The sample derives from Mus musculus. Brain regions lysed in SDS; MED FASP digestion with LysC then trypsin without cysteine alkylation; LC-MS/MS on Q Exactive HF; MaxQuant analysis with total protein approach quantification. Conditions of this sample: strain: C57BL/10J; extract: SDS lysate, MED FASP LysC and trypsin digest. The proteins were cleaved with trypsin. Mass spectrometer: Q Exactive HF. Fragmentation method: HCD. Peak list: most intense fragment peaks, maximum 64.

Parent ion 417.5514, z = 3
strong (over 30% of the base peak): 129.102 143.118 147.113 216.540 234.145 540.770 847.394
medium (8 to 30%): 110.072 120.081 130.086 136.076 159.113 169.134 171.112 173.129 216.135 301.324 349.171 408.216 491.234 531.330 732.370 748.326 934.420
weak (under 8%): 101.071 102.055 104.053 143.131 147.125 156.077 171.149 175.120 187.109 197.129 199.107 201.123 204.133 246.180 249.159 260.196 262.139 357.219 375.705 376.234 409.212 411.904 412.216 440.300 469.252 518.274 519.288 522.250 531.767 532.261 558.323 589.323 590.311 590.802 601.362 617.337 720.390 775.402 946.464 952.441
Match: AVVFRDVDDSK (0.99)
Molecular formula: C54H87N15O19; Share of listed intensity explained: 52%; Cleavages seen: 5 of 10; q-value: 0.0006; Source protein: Neurobeachin (Nbea, Q9EPN1); Position in protein: 1538-1548
Fragment ions:
143.118,a2
234.145,y2
129.102,y1-H2O
147.113,y1
540.770,y9^2+
171.112,b2
130.086,y1-NH3
120.081,immonium F
491.234,y8^2+
216.135,y2-H2O
349.171,y3
518.274,internal-VFRD
532.261,y9-NH3^2+
531.767,y9-H2O^2+